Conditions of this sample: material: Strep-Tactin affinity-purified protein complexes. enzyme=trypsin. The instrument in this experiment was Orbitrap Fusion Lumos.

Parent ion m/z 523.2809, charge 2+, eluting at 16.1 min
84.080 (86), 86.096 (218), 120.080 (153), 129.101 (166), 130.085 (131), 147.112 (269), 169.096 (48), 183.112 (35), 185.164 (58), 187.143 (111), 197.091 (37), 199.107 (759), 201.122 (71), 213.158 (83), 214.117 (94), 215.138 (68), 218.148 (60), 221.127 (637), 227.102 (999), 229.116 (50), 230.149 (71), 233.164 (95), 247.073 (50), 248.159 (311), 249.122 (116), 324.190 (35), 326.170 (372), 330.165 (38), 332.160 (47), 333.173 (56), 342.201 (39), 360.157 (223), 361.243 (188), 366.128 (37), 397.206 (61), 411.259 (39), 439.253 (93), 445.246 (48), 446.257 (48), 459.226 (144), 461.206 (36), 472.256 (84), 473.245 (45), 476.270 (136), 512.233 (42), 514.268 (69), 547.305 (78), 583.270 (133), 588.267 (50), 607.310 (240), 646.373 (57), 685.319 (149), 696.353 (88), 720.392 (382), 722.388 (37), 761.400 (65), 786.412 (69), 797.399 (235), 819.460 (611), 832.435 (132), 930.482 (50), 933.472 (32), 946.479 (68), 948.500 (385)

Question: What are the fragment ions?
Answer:
- 227.102: b2
- 199.107: a2
- 819.460: y7
- 948.500: y8
- 720.392: y6
- 326.170: b3
- 248.159: y2
- 147.112: y1
- 607.310: y5
- 360.157: int LMD
- 86.096: immonium L/I
- 361.243: y3
- 129.101: y1-H2O
- 685.319: b6
- 459.226: int VLMD
- 476.270: y4
- 130.085: y1-NH3
- 187.143: int IT-CO
- 439.253: b4
- 84.080: immonium K-NH3
- 213.158: int VL
- 201.122: int EV-CO
- 230.149: y2-H2O
- 215.138: int IT
- 185.164: int VL-CO
- 229.116: int EV
- 247.073: int MD
- 342.201: int EVL
- 411.259: a4
- 330.165: int DIT
- 461.206: int MDIT
- 324.190: int EVL-H2O

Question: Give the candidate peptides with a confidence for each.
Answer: PEVLMDITK
Assignment confidence: very strong
Other contenders: none

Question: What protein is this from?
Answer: Ribonucleoside-triphosphate reductase (nrdD, A0A2L1CA64), residues 685 to 693 (not unique: other genes encoding it, 7).

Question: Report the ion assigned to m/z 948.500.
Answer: The peak at m/z 948.500 is assigned to y8, which represents the last 8 residues (EVLMDITK), charge 1+.

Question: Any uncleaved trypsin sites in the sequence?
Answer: None.

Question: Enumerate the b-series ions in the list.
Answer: b2, b3, b4 and b6.